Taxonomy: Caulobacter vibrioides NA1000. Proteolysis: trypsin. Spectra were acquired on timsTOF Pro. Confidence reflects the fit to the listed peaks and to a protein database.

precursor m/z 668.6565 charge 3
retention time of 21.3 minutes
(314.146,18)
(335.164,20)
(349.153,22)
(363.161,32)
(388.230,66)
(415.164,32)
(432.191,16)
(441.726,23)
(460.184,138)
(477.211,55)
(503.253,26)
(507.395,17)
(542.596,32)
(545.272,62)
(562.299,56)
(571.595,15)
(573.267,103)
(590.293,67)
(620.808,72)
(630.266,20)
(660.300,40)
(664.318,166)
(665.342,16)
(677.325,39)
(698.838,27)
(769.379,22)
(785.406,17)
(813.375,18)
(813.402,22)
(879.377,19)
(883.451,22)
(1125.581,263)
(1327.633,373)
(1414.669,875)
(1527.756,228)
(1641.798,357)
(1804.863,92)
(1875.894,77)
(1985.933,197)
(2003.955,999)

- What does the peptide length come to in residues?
  20 residues long.

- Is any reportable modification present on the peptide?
  Yes, list deamidation on N16.

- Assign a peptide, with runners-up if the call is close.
    AGAYNLSSDSRPPNAN[Deamidated]GVGR (confidence 0.95)

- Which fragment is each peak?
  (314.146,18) none
(335.164,20) none
(349.153,22) internal AYN
(363.161,32) b4
(388.230,66) y4
(415.164,32) none
(432.191,16) none
(441.726,23) y9^2
(460.184,138) b5-NH3
(477.211,55) b5
(503.253,26) y5
(507.395,17) none
(542.596,32) none
(545.272,62) none
(562.299,56) a6
(571.595,15) none
(573.267,103) b6-NH3
(590.293,67) b6
(620.808,72) y12^2
(630.266,20) none
(660.300,40) b7-NH3
(664.318,166) y13^2
(665.342,16) none
(677.325,39) b7
(698.838,27) y14-H2O^2
(769.379,22) none
(785.406,17) none
(813.375,18) none
(813.402,22) none
(879.377,19) b9
(883.451,22) none
(1125.581,263) y11
(1327.633,373) y13
(1414.669,875) y14
(1527.756,228) y15
(1641.798,357) y16
(1804.863,92) y17
(1875.894,77) y18
(1985.933,197) none
(2003.955,999) p

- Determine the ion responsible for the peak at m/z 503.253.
  The peak at m/z 503.253 comes from y5, that is, the last 5 residues (NGVGR), charge 1+.